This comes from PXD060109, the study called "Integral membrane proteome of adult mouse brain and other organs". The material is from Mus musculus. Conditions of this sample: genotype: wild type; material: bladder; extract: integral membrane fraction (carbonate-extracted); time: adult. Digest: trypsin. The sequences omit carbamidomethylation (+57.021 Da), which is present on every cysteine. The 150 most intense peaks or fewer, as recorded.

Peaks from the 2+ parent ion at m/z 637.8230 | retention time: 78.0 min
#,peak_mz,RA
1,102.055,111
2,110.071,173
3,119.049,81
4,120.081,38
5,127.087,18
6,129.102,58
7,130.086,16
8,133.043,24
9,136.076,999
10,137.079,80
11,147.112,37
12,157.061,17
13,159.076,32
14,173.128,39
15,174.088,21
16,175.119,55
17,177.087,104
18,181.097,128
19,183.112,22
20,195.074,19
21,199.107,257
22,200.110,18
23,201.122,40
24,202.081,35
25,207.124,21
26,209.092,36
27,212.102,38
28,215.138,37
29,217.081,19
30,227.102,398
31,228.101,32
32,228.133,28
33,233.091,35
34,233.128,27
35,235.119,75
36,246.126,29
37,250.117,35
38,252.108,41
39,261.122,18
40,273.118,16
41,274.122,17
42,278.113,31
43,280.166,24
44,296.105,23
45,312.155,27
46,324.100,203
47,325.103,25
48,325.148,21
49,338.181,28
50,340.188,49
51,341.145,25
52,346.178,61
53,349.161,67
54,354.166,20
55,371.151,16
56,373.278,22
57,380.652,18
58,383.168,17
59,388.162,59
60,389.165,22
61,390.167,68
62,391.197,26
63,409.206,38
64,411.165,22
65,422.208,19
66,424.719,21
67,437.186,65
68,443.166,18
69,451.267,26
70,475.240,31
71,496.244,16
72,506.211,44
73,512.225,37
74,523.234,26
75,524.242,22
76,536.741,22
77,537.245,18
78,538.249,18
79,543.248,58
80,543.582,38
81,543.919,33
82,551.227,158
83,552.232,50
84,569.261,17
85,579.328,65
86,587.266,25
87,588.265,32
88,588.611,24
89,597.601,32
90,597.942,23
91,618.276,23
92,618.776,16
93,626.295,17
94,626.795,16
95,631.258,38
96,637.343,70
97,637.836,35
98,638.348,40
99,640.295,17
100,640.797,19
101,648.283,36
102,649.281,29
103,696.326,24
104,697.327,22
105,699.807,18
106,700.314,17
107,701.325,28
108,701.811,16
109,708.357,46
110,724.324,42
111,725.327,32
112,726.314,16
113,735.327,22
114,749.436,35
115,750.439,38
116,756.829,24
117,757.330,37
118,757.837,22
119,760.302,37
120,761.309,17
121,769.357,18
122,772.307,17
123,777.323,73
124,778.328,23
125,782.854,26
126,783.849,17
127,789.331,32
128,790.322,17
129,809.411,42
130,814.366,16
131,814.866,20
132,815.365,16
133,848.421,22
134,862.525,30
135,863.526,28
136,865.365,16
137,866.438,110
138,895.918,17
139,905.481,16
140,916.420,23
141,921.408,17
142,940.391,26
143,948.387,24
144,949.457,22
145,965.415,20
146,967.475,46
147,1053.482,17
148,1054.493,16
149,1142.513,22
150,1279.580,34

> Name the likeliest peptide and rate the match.
[Gln->pyro-Glu]-QPVTGTEGALYR
Chance of being right: 99%
Runners-up: none in contention

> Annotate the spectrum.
[(175.119, "y1+"), (338.181, "y2+"), (451.267, "y3+"), (579.328, "y5+"), (708.357, "y6+"), (809.411, "y7+"), (866.438, "y8+"), (967.475, "y9+"), (209.092, "b2+"), (409.206, "b4+"), (696.326, "b7+"), (346.178, "y6-NH3++"), (848.421, "y8-H2O+"), (424.719, "y8-H2O++"), (949.457, "y9-H2O+"), (475.240, "y9-H2O++"), (391.197, "b4-H2O+"), (735.327, "b8-H2O+"), (181.097, "a2+"), (280.166, "a3+"), (389.165, "TGTE internal"), (102.055, "imm E"), (136.076, "imm Y"), (137.079, "imm Y 13C"), (697.327, "b7+ 13C")]
Apparently also in the isolation window: YCLNPEYPELSEPTHNHHPHNYYNSA/5 at m/z 637.48, with y2+ 177.087, b2+ 324.100, b3+ 437.186, b4+ 551.227, b5+ 648.283, b6+ 777.323, b7+ 940.391, y8+ 965.415